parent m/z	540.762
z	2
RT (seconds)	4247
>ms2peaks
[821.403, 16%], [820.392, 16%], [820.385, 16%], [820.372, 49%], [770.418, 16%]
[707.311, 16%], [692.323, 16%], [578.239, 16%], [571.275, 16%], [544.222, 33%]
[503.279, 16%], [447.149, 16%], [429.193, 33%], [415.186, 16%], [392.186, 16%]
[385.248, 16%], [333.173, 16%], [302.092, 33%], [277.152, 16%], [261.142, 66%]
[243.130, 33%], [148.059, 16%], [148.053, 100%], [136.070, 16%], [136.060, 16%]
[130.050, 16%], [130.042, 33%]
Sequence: LYDGELEIE
How sure: 99%
Formula: C48H73N9O19
Explained intensity: 38%
Backbone bonds with an ion: 5 of 8
Stretches of unproven order: L1-Y2, G4-E5, L6-E7
Ion assignments: [(261.142, "y2"), (820.372, "b7"), (243.130, "y2-H2O"), (429.193, "int GELE"), (130.050, "y1-H2O"), (148.059, "y1"), (277.152, "b2"), (392.186, "b3"), (578.239, "b5")]

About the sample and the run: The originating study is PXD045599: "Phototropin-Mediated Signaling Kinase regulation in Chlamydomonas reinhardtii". The sample analysed here came from Chlamydomonas reinhardtii. Cleaved with trypsin. MS used: TripleTOF 5600.